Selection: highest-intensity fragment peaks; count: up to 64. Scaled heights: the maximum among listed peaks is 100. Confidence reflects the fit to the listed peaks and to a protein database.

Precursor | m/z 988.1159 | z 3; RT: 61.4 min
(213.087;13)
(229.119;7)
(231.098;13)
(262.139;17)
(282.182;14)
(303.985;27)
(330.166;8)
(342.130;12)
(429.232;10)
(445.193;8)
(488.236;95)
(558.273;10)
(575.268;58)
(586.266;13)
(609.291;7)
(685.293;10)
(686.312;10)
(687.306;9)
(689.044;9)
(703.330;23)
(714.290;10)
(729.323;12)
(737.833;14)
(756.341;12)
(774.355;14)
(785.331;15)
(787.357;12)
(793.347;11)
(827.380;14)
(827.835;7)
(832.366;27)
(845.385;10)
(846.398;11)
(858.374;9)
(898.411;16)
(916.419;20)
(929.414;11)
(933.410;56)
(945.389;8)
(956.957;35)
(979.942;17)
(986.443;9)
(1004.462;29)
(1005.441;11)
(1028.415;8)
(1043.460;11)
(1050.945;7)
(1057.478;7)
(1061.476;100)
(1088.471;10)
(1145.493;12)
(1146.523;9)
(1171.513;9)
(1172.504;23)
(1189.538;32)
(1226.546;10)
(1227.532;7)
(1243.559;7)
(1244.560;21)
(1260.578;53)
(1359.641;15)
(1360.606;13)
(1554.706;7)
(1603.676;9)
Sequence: LSVEESEAAGDGVETEVAQGATEQSPEDK [confident, 99%]
Modified residues: none | Elemental formula: C120H192N32O55 | Theoretical neutral mass: 2961.3211 Da | Mass error: +1.6 ppm | Share of listed intensity explained: 75% | Bond coverage: 19 of 28 | Precursor neutral mass: 2961.326 Da | Residues the ladder does not order: L1-E4, S6-E7, G10-D11, E14-E16, P26-E27, D28-K29
Fragment matches:
(213.087;13) (internal ET-H2O)
(229.119;7) (internal VE)
(231.098;13) (internal ET)
(262.139;17) (y2)
(282.182;14) (b3-H2O)
(303.985;27) (unknown)
(330.166;8) (internal VET)
(342.130;12) (internal PED)
(429.232;10) (b4)
(445.193;8) (internal SVEE)
(488.236;95) (y4)
(558.273;10) (b5)
(575.268;58) (y5)
(586.266;13) (y11-H2O++)
(609.291;7) (unknown)
(685.293;10) (unknown)
(686.312;10) (y6-NH3)
(687.306;9) (unknown)
(689.044;9) (unknown)
(703.330;23) (y6)
(714.290;10) (unknown)
(729.323;12) (unknown)
(737.833;14) (unknown)
(756.341;12) (b7-H2O)
(774.355;14) (b7)
(785.331;15) (unknown)
(787.357;12) (unknown)
(793.347;11) (unknown)
(827.380;14) (b8-H2O)
(827.835;7) (unknown)
(832.366;27) (y7)
(845.385;10) (b8)
(846.398;11) (unknown)
(858.374;9) (unknown)
(898.411;16) (b9-H2O)
(916.419;20) (b9)
(929.414;11) (y18-NH3++)
(933.410;56) (y8)
(945.389;8) (unknown)
(956.957;35) (unknown)
(979.942;17) (unknown)
(986.443;9) (y9-H2O)
(1004.462;29) (y9)
(1005.441;11) (unknown)
(1028.415;8) (unknown)
(1043.460;11) (y10-H2O)
(1050.945;7) (y21-NH3++)
(1057.478;7) (unknown)
(1061.476;100) (y10)
(1088.471;10) (b11)
(1145.493;12) (b12)
(1146.523;9) (unknown)
(1171.513;9) (y11-H2O)
(1172.504;23) (y11-NH3)
(1189.538;32) (y11)
(1226.546;10) (b13-H2O)
(1227.532;7) (unknown)
(1243.559;7) (y12-NH3)
(1244.560;21) (b13)
(1260.578;53) (y12)
(1359.641;15) (y13)
(1360.606;13) (unknown)
(1554.706;7) (unknown)
(1603.676;9) (b16)

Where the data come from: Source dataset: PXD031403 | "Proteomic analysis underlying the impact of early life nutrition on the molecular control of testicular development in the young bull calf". The sample derives from Bos taurus. Conditions of this sample: material: testes parenchyma. Digestion was done with trypsin. MS instrument: Q Exactive | fragmentation: HCD.